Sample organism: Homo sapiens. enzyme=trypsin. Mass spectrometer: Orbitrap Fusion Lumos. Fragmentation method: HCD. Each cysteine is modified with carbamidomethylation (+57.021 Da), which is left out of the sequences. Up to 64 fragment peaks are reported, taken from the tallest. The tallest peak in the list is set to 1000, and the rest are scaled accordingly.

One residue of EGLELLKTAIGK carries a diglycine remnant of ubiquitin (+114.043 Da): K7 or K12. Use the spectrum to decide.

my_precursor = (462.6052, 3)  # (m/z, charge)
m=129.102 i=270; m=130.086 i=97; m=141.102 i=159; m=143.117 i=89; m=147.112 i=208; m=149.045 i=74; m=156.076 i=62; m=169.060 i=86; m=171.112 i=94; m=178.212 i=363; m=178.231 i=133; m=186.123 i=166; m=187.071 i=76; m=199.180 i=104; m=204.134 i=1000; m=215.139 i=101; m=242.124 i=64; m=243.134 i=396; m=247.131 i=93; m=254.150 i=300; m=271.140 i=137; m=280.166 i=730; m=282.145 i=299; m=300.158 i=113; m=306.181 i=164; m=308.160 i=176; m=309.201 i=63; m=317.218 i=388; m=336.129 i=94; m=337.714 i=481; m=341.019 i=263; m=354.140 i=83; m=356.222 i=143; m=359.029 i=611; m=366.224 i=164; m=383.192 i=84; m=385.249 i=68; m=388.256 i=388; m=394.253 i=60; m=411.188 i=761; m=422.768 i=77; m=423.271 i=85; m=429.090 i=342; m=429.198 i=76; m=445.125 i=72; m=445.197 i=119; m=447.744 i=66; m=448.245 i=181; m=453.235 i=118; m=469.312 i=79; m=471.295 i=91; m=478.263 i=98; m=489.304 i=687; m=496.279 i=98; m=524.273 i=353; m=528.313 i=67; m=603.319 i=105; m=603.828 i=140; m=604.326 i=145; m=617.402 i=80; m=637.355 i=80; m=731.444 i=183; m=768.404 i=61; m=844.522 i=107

The residue carrying it is K7: EGLELLK(+114.04)TAIGK. The modification must be on K7, not on K12, to fit y2 at 204.134, y4 at 388.256 and y5 at 489.304.

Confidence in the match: very high, 99%
Peak annotations:
129.10 → y1-H2O
130.09 → y1-NH3
143.12 → int GL-CO
147.11 → y1
169.06 → b2-H2O
171.11 → int GL
186.12 → y2-H2O
187.07 → b2
204.13 → y2
215.14 → int LE-CO
243.13 → int LE
282.15 → b3-H2O
300.16 → b3
317.22 → y3
366.22 → y6(2+)
388.26 → y4
411.19 → b4-H2O
422.77 → y7(2+)
429.20 → b4
469.31 → int LLK(+114.04)
471.30 → y5-H2O
489.30 → y5
524.27 → b5-H2O
528.31 → int LK(+114.04)TA
637.36 → b6-H2O
731.44 → y6
844.52 → y7